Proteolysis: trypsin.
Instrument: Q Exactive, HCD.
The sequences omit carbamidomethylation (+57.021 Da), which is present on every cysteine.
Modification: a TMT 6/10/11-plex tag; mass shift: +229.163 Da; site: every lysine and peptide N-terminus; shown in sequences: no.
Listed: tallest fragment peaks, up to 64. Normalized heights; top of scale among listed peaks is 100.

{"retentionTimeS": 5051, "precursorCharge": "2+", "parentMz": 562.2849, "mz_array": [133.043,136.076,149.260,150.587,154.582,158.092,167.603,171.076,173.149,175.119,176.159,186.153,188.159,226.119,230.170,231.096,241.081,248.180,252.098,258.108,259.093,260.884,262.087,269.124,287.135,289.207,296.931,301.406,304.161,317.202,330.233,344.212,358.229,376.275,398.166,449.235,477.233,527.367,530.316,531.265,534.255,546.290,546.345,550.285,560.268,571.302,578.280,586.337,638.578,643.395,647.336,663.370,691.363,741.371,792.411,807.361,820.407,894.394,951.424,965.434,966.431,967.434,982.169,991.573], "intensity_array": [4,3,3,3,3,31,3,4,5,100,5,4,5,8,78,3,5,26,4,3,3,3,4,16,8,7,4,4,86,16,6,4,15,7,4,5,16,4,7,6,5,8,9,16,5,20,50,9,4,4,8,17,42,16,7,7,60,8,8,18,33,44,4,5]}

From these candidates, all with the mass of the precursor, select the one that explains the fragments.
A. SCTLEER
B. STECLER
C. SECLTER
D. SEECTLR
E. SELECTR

A: SCTLEER. How many b and y ions does each candidate match? 10 for A, 5 for B, 5 for C, 3 for D and 3 for E.

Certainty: firm, 99%
Ions assigned:
175.119  y1
304.161  y2
546.290  y4
647.336  y5
807.361  y6
317.202  b1
477.233  b2
578.280  b3
691.363  b4
820.407  b5
158.092  y1-NH3
287.135  y2-NH3
560.268  b3-H2O
289.207  a1
449.235  a2
550.285  a3
663.370  a4
792.411  a5
231.096  EE-CO internal
241.081  EE-H2O internal
259.093  EE internal
262.087  CT internal
133.043  immonium C(cam)
230.170  cleaved tag